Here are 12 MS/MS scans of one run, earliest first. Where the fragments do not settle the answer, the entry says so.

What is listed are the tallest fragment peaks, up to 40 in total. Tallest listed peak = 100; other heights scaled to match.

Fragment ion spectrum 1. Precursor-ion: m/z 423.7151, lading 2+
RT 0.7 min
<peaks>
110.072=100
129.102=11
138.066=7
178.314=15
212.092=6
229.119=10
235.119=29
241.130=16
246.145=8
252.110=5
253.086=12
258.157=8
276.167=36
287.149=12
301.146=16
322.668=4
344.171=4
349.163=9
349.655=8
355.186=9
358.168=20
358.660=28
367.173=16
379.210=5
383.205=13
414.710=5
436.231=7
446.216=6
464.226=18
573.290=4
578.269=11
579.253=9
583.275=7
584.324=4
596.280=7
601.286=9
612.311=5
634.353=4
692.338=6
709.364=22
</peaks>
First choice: HPTQHNL
Match confidence: 0.95
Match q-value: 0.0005 | Protein: Pro-epidermal growth factor (EGF, P01133) | Taxon: Homo sapiens | Observed mass: 845.416 Da | Specificity: one end was not made by the enzyme | Residues the ladder does not order: T3-Q4
Peak assignments: 110.07 -> immonium H, 229.12 -> y2-NH3, 235.12 -> b2, 246.15 -> y2, 252.11 -> internal HN, 301.15 -> b5++, 349.16 -> b6-H2O++, 349.66 -> b6-NH3++, 355.19 -> y6++, 358.17 -> b6++, 367.17 -> internal TQH, 383.21 -> y3, 414.71 -> parent-H2O++, 436.23 -> a4, 446.22 -> b4-H2O, 464.23 -> b4, 573.29 -> a5, 578.27 -> internal PTQHN, 583.28 -> b5-H2O, 601.29 -> b5, 612.31 -> y5, 692.34 -> y6-NH3, 709.36 -> y6

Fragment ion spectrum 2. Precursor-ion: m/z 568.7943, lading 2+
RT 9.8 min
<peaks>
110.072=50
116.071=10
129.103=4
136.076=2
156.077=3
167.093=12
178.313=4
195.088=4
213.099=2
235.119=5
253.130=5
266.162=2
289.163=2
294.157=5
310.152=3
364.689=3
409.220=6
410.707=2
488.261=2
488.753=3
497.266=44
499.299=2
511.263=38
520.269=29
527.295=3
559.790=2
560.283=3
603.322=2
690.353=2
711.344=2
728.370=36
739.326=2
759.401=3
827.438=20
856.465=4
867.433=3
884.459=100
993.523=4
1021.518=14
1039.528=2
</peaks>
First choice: RLTQNDVGHP
Match confidence: 0.99
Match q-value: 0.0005 | Protein: Pro-epidermal growth factor (EGF, P01133) | Taxon: Homo sapiens | Observed mass: 1135.574 Da | Specificity: one end was not made by the enzyme | Residues the ladder does not order: R1-Q4, N5-D6
Peak assignments: 110.07 -> immonium H, 116.07 -> y1, 167.09 -> internal GH-CO, 195.09 -> internal GH, 235.12 -> y2-H2O, 253.13 -> y2, 294.16 -> internal VGH, 310.15 -> y3, 364.69 -> b6++, 409.22 -> y4, 499.30 -> b4, 511.26 -> b9++, 559.79 -> parent-H2O++, 560.28 -> parent-NH3++, 711.34 -> b6-NH3, 728.37 -> b6, 827.44 -> b7, 856.47 -> a8, 867.43 -> b8-NH3, 884.46 -> b8, 993.52 -> a9, 1021.52 -> b9

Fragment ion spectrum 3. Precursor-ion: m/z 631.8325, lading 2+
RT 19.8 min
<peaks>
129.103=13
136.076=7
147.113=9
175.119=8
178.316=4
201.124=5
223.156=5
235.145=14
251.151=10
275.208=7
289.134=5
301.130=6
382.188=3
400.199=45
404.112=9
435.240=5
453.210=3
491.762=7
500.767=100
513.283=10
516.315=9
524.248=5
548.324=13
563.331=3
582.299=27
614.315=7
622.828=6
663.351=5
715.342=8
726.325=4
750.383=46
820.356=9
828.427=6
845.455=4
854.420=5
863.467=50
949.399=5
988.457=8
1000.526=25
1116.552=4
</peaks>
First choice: VYHLSDLC[Carbamidomethyl]KK
Match confidence: 0.99
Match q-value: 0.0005 | Protein: Immunoglobulin J chain (JCHAIN, P01591) | Taxon: Homo sapiens | Observed mass: 1261.650 Da | Specificity: one end was not made by the enzyme | Residues the ladder does not order: none
Peak assignments: 129.10 -> y1-H2O, 136.08 -> immonium Y, 147.11 -> y1, 201.12 -> internal LS, 223.16 -> internal HL-CO, 235.15 -> a2, 251.15 -> internal HL, 275.21 -> y2, 289.13 -> internal C[Carbamidomethyl]K, 301.13 -> internal YH, 382.19 -> b3-H2O, 400.20 -> b3, 435.24 -> y3, 453.21 -> internal HLSD, 491.76 -> y8-H2O++, 500.77 -> y8++, 513.28 -> b4, 548.32 -> y4, 582.30 -> y9++, 622.83 -> parent-H2O++, 663.35 -> y5, 715.34 -> b6, 750.38 -> y6, 828.43 -> b7, 845.46 -> y7-H2O, 863.47 -> y7, 988.46 -> b8, 1000.53 -> y8, 1116.55 -> b9

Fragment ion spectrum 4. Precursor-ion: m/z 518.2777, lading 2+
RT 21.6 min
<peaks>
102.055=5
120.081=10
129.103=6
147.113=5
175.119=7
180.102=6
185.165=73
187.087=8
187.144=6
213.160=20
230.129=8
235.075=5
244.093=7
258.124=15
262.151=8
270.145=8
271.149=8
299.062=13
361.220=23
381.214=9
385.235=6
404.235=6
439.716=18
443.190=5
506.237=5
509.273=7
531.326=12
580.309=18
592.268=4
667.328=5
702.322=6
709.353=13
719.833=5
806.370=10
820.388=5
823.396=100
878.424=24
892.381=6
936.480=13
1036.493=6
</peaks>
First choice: VINEAQFSK
Match confidence: 0.99
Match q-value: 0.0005 | Protein: Desmocollin-1 (DSC1, Q08554) | Taxon: Homo sapiens | Observed mass: 1034.541 Da | Specificity: one end was not made by the enzyme | Residues the ladder does not order: F7-S8
Peak assignments: 102.06 -> immonium E, 120.08 -> immonium F, 129.10 -> y1-H2O, 147.11 -> y1, 185.17 -> a2, 213.16 -> b2, 244.09 -> internal NE, 381.21 -> y3, 443.19 -> internal NEAQ, 509.27 -> y4, 580.31 -> y5, 709.35 -> y6, 806.37 -> y7-NH3, 823.40 -> y7, 936.48 -> y8

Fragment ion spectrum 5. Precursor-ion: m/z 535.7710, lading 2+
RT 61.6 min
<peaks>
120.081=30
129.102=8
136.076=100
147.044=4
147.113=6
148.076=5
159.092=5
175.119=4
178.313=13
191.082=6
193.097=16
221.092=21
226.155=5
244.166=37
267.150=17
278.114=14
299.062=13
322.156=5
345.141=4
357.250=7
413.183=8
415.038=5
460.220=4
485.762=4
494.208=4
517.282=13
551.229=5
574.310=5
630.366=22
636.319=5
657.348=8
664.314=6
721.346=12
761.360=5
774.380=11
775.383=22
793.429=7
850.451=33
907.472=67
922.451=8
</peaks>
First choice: YGGYLC[Carbamidomethyl]LPK
Match confidence: 0.99
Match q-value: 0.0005 | Protein: EGF-containing fibulin-like extracellular matrix protein 1 (EFEMP1, Q12805) | Taxon: Homo sapiens | Observed mass: 1069.527 Da | Specificity: one end was not made by the enzyme | Residues the ladder does not order: none
Peak assignments: 129.10 -> y1-H2O, 136.08 -> immonium Y, 147.11 -> y1, 193.10 -> a2, 221.09 -> b2, 226.16 -> y2-H2O, 244.17 -> y2, 278.11 -> b3, 357.25 -> y3, 494.21 -> internal GYLC[Carbamidomethyl], 517.28 -> y4, 630.37 -> y5, 793.43 -> y6, 850.45 -> y7, 907.47 -> y8

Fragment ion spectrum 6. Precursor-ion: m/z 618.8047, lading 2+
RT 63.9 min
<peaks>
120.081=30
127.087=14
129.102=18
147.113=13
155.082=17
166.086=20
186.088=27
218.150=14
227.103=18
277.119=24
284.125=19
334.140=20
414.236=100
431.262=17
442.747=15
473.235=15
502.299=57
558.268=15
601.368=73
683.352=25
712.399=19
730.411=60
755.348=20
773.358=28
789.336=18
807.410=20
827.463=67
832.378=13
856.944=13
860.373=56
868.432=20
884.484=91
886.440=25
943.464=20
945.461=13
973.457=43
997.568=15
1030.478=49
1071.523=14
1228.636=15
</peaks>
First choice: FSSHVGGTLGQF
Match confidence: 0.90
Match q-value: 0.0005 | Protein: Inter-alpha-trypsin inhibitor heavy chain H4 (ITIH4, Q14624) | Taxon: Homo sapiens | Observed mass: 1235.595 Da | Specificity: one end was not made by the enzyme | Residues the ladder does not order: F1-V5, G6-T8
Peak assignments: 120.08 -> immonium F, 166.09 -> y1, 277.12 -> y2-NH3, 334.14 -> y3-NH3, 558.27 -> b5, 755.35 -> b8-H2O, 773.36 -> b8, 868.43 -> b9-H2O, 886.44 -> b9, 943.46 -> b10, 1071.52 -> b11

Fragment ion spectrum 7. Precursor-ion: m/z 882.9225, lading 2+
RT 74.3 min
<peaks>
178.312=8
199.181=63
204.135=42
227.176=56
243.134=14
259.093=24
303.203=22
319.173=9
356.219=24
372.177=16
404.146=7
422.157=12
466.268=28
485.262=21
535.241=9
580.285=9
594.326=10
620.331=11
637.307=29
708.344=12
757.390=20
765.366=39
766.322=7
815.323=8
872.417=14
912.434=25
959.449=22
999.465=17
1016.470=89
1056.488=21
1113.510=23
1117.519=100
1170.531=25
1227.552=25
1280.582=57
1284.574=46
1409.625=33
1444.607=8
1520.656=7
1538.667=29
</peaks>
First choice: LLEEYTGSDYQYVGK
Match confidence: 0.99
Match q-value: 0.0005 | Observed mass: 1763.830 Da | Specificity: one end was not made by the enzyme | Residues the ladder does not order: G14-K15
Peak assignments: 199.18 -> a2, 204.14 -> y2, 227.18 -> b2, 243.13 -> internal LE, 259.09 -> internal EE, 303.20 -> y3, 356.22 -> b3, 372.18 -> internal LEE, 404.15 -> internal EEY-H2O, 422.16 -> internal EEY, 466.27 -> y4, 485.26 -> b4, 535.24 -> internal LEEY, 594.33 -> y5, 757.39 -> y6, 872.42 -> y7, 959.45 -> y8, 1016.47 -> y9, 1117.52 -> y10, 1280.58 -> y11, 1409.63 -> y12, 1520.66 -> y13-H2O, 1538.67 -> y13

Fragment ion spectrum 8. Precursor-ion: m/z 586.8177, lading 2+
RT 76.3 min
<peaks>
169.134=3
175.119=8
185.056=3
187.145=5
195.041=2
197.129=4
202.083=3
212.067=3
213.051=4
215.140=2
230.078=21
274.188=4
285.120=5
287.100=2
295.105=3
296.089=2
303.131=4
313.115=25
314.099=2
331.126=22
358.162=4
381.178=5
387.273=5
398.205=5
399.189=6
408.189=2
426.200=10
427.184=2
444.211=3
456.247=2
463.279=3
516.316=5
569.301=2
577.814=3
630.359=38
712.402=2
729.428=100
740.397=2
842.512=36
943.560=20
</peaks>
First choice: NN[Deamidated]TIVNELVR
Match confidence: 0.50
Alternative assignments: N[Deamidated]NTIVNELVR [0.45]
The doubt is over which residue is modified.
Protein: Lysosomal alpha-glucosidase (GAA, P10253) | Taxon: Homo sapiens | Observed mass: 1171.621 Da
Peak assignments, taking the likeliest candidate: 175.12 -> y1, 187.15 -> internal TI-CO, 197.13 -> internal TI-H2O, 202.08 -> a2, 212.07 -> b2-H2O, 213.05 -> b2-NH3, 215.14 -> internal TI, 230.08 -> b2, 274.19 -> y2, 303.13 -> a3, 313.12 -> b3-H2O, 314.10 -> b3-NH3, 331.13 -> b3, 387.27 -> y3, 426.20 -> b4-H2O, 427.18 -> b4-NH3, 444.21 -> b4, 456.25 -> internal IVNE, 463.28 -> y8-H2O++, 516.32 -> y4, 577.81 -> parent-H2O++, 630.36 -> y5, 712.40 -> y6-NH3, 729.43 -> y6, 842.51 -> y7, 943.56 -> y8

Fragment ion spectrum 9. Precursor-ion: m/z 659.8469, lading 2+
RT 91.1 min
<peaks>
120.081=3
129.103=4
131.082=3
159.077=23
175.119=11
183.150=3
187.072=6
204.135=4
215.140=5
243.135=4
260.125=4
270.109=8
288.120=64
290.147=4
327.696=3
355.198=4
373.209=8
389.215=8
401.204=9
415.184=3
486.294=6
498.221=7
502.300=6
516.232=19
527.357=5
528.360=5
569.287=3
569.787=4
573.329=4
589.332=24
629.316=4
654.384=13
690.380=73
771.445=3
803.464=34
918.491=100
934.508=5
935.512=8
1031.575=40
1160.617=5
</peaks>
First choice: TGEIN[Deamidated]ITSIVDR
Match confidence: 0.99
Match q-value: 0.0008 | Protein: Desmoglein-1 (DSG1, Q02413) | Taxon: Homo sapiens | Observed mass: 1317.679 Da | Residues the ladder does not order: T1-G2
Peak assignments: 131.08 -> a2, 159.08 -> b2, 175.12 -> y1, 187.07 -> internal GE, 215.14 -> internal IT, 243.14 -> internal EI, 260.13 -> a3, 270.11 -> b3-H2O, 288.12 -> b3, 290.15 -> y2, 373.21 -> a4, 389.22 -> y3, 401.20 -> b4, 415.18 -> internal GEIN[Deamidated], 498.22 -> b5-H2O, 502.30 -> y4, 516.23 -> b5, 589.33 -> y5, 629.32 -> b6, 690.38 -> y6, 803.46 -> y7, 918.49 -> y8, 1031.58 -> y9, 1160.62 -> y10

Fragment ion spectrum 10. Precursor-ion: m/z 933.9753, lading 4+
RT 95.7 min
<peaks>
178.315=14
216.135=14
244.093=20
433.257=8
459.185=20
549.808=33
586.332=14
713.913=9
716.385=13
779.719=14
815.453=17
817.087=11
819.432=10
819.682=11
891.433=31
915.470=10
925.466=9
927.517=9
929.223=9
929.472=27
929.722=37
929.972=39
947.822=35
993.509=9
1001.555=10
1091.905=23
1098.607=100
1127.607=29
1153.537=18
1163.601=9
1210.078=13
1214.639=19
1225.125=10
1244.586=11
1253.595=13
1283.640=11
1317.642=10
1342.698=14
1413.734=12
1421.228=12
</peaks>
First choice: DQNTPVVHPPPTPGSC[Carbamidomethyl]GHGGVVN[Deamidated]ISKPSVVQLNWR with an M+1 precursor
Match confidence: 0.90
Protein: Olfactomedin-4 (OLFM4, Q6UX06) | Taxon: Homo sapiens | Observed mass: 3731.872 Da (M+1 peak) | Residues the ladder does not order: D1-Q2, N3-T4, P5-V7, P10-T12, P13-H18, G19-N23, S28-V29, Q31-R35
Peak assignments: 216.14 -> internal SK, 244.09 -> b2, 433.26 -> internal PVVH, 459.19 -> b4, 549.81 -> y9++, 713.91 -> y12++, 716.39 -> y5, 815.45 -> y6, 817.09 -> y23+++, 891.43 -> b8, 915.47 -> y26+++, 927.52 -> y17++, 929.22 -> parent-H2O++++, 929.47 -> parent-NH3++++, 929.72 -> parent-NH3++++ isotope, 929.97 -> parent-NH3++++ 2nd isotope, 947.82 -> y27+++, 993.51 -> y28+++, 1001.56 -> y8, 1091.91 -> y31+++, 1098.61 -> y9, 1153.54 -> b23++, 1163.60 -> y33+++, 1210.08 -> b24++, 1225.13 -> y23++, 1244.59 -> b25-H2O++, 1253.60 -> b25++, 1283.64 -> b12, 1317.64 -> b26++, 1421.23 -> y27++

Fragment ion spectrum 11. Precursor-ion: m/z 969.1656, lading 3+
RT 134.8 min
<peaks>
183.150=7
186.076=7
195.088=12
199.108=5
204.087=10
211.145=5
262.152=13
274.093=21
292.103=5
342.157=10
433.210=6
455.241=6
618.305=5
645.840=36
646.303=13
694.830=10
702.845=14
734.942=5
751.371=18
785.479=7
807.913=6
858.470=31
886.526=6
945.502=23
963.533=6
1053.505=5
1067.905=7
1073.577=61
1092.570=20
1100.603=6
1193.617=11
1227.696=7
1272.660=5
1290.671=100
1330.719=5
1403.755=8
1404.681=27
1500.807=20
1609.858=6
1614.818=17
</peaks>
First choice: GHFIYKN[Deamidated]VSEDLPLPTFSPTLLGDSR with an M+1 precursor
Match confidence: 0.90
Protein: Cholesteryl ester transfer protein (CETP, P11597) | Taxon: Homo sapiens | Observed mass: 2904.475 Da (M+1 peak) | Residues the ladder does not order: G1-H2, K6-D11, P19-D24, S25-R26
Peak assignments: 183.15 -> internal LP-CO, 195.09 -> b2, 199.11 -> internal PT, 211.15 -> internal LP, 262.15 -> y2, 342.16 -> b3, 433.21 -> internal PTFS, 455.24 -> b4, 618.31 -> b5, 645.84 -> y12++, 646.30 -> b11++, 702.85 -> b12++, 751.37 -> b13++, 807.91 -> b14++, 858.47 -> y8, 945.50 -> y9, 1092.57 -> y10, 1193.62 -> y11, 1272.66 -> y12-H2O, 1290.67 -> y12, 1403.76 -> y13, 1404.68 -> b12, 1500.81 -> y14, 1614.82 -> b14

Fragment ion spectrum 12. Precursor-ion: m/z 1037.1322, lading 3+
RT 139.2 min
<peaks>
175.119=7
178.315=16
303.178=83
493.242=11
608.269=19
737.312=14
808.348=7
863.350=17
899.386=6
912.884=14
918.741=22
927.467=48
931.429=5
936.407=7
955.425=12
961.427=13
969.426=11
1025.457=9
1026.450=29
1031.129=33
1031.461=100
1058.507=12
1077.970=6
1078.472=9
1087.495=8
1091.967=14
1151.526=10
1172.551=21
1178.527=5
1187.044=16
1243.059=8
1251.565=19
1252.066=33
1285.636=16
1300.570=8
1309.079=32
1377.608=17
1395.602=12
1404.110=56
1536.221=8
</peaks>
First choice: MQDTNVC[Carbamidomethyl]GKEDFGDHTSLNVQLERC[Carbamidomethyl]R
Match confidence: 0.20
Alternative assignments: FSEQQRKC[Carbamidomethyl]VDIDEC[Carbamidomethyl]TQVQHLC[Carbamidomethyl]SQ[Deamidated]GR [0.10]; FSEQQRKC[Carbamidomethyl]VDIDEC[Carbamidomethyl]TQVQ[Deamidated]HLC[Carbamidomethyl]SQGR [0.05]; FSEQQ[Deamidated]RKC[Carbamidomethyl]VDIDEC[Carbamidomethyl]TQVQHLC[Carbamidomethyl]SQGR [0.05]
Observed mass: 3108.375 Da
Peak assignments, taking the likeliest candidate: 175.12 -> y1, 1031.13 -> parent-H2O+++, 1031.46 -> parent-NH3+++, 1251.57 -> y21-H2O++, 1252.07 -> y21-NH3++, 1309.08 -> y22-NH3++

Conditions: Biological source: Homo sapiens. Digest: trypsin. Frag. method: HCD.